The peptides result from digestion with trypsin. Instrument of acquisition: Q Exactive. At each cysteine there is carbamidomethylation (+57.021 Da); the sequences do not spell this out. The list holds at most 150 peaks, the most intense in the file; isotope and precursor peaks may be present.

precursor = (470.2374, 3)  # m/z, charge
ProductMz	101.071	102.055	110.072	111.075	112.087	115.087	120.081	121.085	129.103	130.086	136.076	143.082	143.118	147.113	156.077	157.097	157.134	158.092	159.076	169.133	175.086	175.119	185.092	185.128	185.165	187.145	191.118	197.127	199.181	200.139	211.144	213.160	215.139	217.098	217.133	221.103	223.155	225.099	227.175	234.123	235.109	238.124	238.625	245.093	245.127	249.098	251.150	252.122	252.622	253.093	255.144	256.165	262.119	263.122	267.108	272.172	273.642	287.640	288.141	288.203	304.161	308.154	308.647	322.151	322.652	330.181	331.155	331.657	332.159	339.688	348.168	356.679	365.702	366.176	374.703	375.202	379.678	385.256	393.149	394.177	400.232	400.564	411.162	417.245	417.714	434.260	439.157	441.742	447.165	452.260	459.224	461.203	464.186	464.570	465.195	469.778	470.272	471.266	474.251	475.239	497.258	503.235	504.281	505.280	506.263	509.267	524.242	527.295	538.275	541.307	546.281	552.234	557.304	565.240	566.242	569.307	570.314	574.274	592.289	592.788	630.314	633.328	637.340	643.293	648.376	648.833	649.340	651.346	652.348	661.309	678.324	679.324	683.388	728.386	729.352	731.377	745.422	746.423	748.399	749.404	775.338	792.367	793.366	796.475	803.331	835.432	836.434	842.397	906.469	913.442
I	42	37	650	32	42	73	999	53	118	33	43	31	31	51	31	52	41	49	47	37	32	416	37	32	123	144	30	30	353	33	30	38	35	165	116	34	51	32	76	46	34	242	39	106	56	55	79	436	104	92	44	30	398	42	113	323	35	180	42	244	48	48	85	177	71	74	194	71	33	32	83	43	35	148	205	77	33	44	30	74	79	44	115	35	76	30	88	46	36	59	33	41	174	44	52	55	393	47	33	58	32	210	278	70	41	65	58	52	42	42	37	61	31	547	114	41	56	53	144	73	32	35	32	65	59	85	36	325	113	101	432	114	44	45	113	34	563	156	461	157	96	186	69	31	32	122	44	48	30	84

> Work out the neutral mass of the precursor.
1407.690 Da, obtained as 3 × (m/z − 1.00728).

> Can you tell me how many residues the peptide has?
Residue count: 12.

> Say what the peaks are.
102.06 [imm E], 110.07 [imm H], 111.08 [imm H isotope], 112.09 [imm R-NH3], 120.08 [imm F], 121.09 [imm F isotope], 157.10 [internal SP-CO], 158.09 [y1-NH3], 159.08 [internal AS], 175.12 [y1], 185.09 [internal SP], 217.10 [internal FS-H2O], 217.13 [internal PF-CO], 223.16 [a2], 225.10 [internal DH-CO], 235.11 [internal FS], 245.13 [internal PF], 251.15 [b2], 252.12 [b4++], 252.62 [b4++ isotope], 253.09 [internal DH], 287.64 [b5++], 288.14 [b5++ isotope], 288.20 [y2], 322.15 [b6-H2O++], 322.65 [b6-H2O++ isotope], 331.16 [b6++], 331.66 [b6++ isotope], 332.16 [internal SPF], 348.17 [b3-H2O], 365.70 [y6-H2O++], 366.18 [b3], 374.70 [y6++], 375.20 [y6++ isotope], 379.68 [b7++], 411.16 [internal DHAS], 417.25 [y3], 461.20 [internal PFSE], 475.24 [a4], 503.24 [b4], 504.28 [y4], 505.28 [y4 isotope], 546.28 [a5], 574.27 [b5], 643.29 [b6-H2O], 651.35 [y5], 652.35 [y5 isotope], 661.31 [b6], 731.38 [y6-NH3], 748.40 [y6], 749.40 [y6 isotope], 835.43 [y7], 836.43 [y7 isotope], 906.47 [y8]

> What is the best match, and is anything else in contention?
* HLDHASPFSEIR (0.99)

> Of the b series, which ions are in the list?
b2, b3, b4, b5, b6 and b7.